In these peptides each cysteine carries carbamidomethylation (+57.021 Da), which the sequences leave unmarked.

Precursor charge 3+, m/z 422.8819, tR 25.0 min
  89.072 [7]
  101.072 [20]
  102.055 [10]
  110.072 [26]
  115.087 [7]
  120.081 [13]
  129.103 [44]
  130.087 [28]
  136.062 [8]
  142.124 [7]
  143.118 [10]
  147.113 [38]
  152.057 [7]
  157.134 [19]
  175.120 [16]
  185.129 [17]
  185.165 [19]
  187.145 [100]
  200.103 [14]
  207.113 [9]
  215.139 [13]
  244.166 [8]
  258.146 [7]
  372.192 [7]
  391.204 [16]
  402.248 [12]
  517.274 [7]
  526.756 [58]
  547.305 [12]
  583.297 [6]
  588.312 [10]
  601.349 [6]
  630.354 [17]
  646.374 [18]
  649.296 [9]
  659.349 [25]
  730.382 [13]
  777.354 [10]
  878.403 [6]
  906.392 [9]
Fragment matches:
* 147.113 = y1
* 526.756 = y8++
* 583.297 = y9++
* 215.139 = b2
* 129.103 = y1-H2O
* 130.087 = y1-NH3
* 258.146 = y2-H2O
* 588.312 = b5-NH3
* 187.145 = a2
* 101.072 = immonium Q
* 102.055 = immonium E
* 120.081 = immonium F
Candidate peptides:
  TISFREEQEK - 0.90
Chemical formula: C54H87N15O20; Calculated mass: 1265.6252 Da; Cleavages seen: 3 of 9; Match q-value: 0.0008; From protein: Protein RRP5 homolog (PDCD11, Q14690); Residues: 1648-1657; Stretches of unproven order: S3-E9

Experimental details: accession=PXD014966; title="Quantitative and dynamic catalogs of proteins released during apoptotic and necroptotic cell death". The sample was prepared from Homo sapiens. Experimental condition: treatment: vehicle (DMSO); time: 7 h; method: label-free. Proteolysis: trypsin. The data were collected using HCD fragmentation.